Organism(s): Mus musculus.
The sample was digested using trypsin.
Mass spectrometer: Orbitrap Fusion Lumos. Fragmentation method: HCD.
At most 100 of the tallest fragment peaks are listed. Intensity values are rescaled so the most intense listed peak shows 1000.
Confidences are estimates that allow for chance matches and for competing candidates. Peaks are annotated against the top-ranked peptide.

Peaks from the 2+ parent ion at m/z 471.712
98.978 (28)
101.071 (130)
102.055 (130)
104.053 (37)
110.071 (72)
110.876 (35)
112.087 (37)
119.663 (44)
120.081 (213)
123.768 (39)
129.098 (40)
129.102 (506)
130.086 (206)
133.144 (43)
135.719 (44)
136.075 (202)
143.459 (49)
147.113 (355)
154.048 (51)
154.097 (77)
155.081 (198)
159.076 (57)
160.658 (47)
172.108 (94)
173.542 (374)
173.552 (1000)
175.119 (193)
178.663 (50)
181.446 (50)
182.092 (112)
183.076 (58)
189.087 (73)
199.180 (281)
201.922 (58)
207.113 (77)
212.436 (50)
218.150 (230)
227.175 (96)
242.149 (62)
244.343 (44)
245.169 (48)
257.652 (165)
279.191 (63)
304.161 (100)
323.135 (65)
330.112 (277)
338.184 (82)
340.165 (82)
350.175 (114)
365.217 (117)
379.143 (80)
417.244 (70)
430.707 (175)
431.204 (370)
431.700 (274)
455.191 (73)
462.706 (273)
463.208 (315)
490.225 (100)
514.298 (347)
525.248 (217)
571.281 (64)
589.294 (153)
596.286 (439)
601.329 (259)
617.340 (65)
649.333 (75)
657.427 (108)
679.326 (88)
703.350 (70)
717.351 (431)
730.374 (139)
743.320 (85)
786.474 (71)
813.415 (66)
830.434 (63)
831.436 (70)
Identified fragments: 101.071: a1 | 104.053: immonium M | 120.081: immonium F | 129.102: y1-H2O | 130.086: y1-NH3 | 147.113: y1 | 172.108: a2 | 182.092: b2-H2O | 183.076: b2-NH3 | 218.150: y2 | 330.112: b3-NH3 | 365.217: y3 | 379.143: int. AC[+57.0215]F | 462.706: p-H2O++ | 463.208: p-H2O++ 13C | 525.248: y4 | 596.286: y5 | 679.326: y6-CH4SO | 743.320: y6
Putative peptide: QAM[+15.9949]AC[+57.0215]FAK [secure]
Modifications: oxidation on M3 and carbamidomethylation on C5 | Intensity explained: 34% | Protein's organism: Mus musculus | Order not shown by the fragments: Q1-A2